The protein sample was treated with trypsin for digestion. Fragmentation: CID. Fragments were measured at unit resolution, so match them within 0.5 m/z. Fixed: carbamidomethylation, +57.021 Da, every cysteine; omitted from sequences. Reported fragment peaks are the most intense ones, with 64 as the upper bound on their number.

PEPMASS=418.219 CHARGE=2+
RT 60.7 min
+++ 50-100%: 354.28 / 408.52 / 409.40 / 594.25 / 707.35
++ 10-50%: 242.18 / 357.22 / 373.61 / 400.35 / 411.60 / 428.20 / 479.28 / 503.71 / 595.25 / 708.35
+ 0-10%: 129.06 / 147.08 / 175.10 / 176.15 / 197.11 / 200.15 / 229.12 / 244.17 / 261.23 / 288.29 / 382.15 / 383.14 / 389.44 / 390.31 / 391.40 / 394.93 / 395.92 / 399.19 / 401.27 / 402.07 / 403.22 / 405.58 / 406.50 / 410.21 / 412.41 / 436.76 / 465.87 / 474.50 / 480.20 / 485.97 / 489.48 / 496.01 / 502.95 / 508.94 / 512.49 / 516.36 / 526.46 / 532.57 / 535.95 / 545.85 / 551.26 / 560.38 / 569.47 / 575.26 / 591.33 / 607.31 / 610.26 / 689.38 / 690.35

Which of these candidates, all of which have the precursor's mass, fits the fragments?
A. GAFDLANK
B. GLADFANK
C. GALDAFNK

C fits best.

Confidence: 0.99
Annotated peaks:
m/z 354.28: y6 2+
m/z 594.25: y5
m/z 707.35: y6
m/z 479.28: y4
m/z 242.18: b3
m/z 357.22: b4
m/z 708.35: y6 isotope
m/z 428.20: b5
m/z 595.25: y5 isotope
m/z 129.06: b2
m/z 689.38: b7 or y6-H2O
m/z 575.26: b6
m/z 480.20: y4 isotope
m/z 261.23: y2
m/z 147.08: y1
m/z 244.17: y2-NH3